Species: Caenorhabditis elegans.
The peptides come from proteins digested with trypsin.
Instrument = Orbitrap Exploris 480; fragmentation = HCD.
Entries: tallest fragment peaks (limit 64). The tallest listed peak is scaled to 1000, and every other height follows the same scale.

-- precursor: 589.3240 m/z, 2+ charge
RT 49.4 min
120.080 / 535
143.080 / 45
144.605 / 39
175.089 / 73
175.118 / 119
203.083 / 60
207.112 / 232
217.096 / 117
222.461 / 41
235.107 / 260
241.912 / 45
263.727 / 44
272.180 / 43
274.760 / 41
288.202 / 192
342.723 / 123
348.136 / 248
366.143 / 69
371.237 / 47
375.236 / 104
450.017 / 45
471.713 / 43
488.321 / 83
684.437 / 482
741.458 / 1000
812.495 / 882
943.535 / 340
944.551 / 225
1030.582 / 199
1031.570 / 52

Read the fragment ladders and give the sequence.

Precursor m/z = 589.3240, charge = 2+, neutral mass = 1176.633 Da.

y ladder as read from the C-terminus, with water plus a proton (19.018) as the base:
y1 175.118: +156.100 = R
y2 288.202: +113.084 = L/I
y3 375.236: +87.034 = S
y4 488.321: +113.085 = L/I
y6 684.437: +196.116 = perhaps P + V (order unknown)
y7 741.458: +57.021 = G
y8 812.495: +71.037 = A
y9 943.535: +131.040 = M
Remainder from the last y ion to MH+: 234.11 = perhaps A + Y, or F + S, or H + P (order unknown)

b series, N-terminal end first, starting from the mass of a proton (1.007):
b2 235.107: +234.100 = perhaps A + Y, or F + S, or H + P (order unknown)
b3 366.143: +131.036 = M

The steps fix [gap 234.100]MAG[gap 196.116]LSLR, where a mass stands for residues that they leave open. Any L could be I.

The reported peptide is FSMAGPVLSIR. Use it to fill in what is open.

- FS: calculated 234.100, observed 234.100
- PV: calculated 196.121, observed 196.116
Peptide mass: 1176.633 Da (calculated).

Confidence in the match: 0.99
Fragment annotation: 175.118: y1; 288.202: y2; 375.236: y3; 488.321: y4; 684.437: y6; 342.723: y6 2+; 741.458: y7; 371.237: y7 2+; 812.495: y8; 943.535: y9; 235.107: b2; 366.143: b3; 217.096: b2-H2O; 348.136: b3-H2O; 207.112: a2; 175.089: int(MA-CO); 203.083: int(MA); 120.080: Imm-F